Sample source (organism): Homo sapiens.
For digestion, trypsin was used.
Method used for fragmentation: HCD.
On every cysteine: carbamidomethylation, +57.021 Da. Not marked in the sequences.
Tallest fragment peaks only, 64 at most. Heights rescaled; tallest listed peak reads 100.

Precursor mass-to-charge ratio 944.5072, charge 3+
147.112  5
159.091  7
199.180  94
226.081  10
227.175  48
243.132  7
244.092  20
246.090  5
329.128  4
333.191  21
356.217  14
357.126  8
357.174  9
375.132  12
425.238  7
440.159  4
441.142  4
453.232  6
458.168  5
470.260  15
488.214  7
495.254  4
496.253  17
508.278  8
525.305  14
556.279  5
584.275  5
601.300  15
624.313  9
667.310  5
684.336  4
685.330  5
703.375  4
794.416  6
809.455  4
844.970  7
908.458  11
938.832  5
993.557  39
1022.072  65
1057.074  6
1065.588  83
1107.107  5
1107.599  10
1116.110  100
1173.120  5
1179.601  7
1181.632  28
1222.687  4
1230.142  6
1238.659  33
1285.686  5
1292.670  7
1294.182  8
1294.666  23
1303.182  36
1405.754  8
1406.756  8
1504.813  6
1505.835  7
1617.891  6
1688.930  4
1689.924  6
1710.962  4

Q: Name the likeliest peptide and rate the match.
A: LIENMTSGPSLALVLLRDNGLQYWK, 0.99

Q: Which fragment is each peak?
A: y1 at 147.11 | imm W at 159.09 | a2 at 199.18 | int EN-18 at 226.08 | b2 at 227.18 | int IE at 243.13 | int EN at 244.09 | int NM at 246.09 | y2 at 333.19 | b3 at 356.22 | int IEN at 357.17 | int ENM at 375.13 | b4-17 at 453.23 | b4 at 470.26 | int IENM at 488.21 | y3 at 496.25 | b5-17 at 584.28 | b5 at 601.30 | y4 at 624.31 | b6-18 at 684.34 | b6-17 at 685.33 | y11(2+) at 703.38 | y6 at 794.42 | y13(2+) at 809.46 | y14(2+) at 844.97 | y7 at 908.46 | prec-17(3+) at 938.83 | y17(2+) at 993.56 | y18(2+) at 1022.07 | y19-17(2+) at 1057.07 | y19(2+) at 1065.59 | y20-18(2+) at 1107.11 | y20-17(2+) at 1107.60 | y20(2+) at 1116.11 | y21-17(2+) at 1173.12 | y9 at 1179.60 | y21(2+) at 1181.63 | y22-17(2+) at 1230.14 | y22(2+) at 1238.66 | y10 at 1292.67 | y23-18(2+) at 1294.18 | y23-17(2+) at 1294.67 | y23(2+) at 1303.18 | y11 at 1405.75 | y11 iso1 at 1406.76 | y12 at 1504.81 | y13 at 1617.89 | y14 at 1688.93 | y14 iso1 at 1689.92

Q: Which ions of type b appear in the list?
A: b2, b3, b4 and b5.